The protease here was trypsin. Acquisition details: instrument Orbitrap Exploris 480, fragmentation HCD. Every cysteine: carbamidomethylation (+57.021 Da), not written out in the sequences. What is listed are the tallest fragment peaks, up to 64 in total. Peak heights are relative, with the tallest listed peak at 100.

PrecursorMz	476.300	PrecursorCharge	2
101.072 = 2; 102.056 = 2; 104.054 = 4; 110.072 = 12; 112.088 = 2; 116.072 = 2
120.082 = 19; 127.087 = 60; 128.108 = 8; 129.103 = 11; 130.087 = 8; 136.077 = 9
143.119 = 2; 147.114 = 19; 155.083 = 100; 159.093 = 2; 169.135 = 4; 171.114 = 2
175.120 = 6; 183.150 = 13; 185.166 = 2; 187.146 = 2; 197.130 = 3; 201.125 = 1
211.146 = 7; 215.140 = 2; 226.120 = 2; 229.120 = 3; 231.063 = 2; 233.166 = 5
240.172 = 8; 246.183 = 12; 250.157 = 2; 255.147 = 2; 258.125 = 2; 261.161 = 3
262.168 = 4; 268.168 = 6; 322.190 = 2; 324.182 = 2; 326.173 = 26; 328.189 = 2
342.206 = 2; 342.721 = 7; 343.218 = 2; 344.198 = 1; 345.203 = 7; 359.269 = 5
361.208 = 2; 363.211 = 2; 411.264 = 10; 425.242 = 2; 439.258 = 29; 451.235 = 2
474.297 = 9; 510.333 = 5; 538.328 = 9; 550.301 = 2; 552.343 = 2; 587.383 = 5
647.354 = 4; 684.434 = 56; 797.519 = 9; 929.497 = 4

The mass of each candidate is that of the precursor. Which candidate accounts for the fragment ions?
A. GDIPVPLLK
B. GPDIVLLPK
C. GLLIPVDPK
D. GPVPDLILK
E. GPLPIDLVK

E: GPLPIDLVK. Matched ions (b and y): 1 for A, 3 for B, 2 for C, 3 for D and 10 for E.

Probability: 99%
Peak annotations: a2 127.09, y1-H2O 129.10, y1-NH3 130.09, y1 147.11, b2 155.08, int PL-CO 183.15, int ID-CO 201.13, int PL 211.15, int ID 229.12, a3 240.17, y2 246.18, b3-H2O 250.16, b3 268.17, int PID 326.17, int DLV 328.19, int IDL 342.21, y6++ 342.72, y3 359.27, int LPID 439.26, y4 474.30, int PIDLV 538.33, y5 587.38, y6 684.43, y7 797.52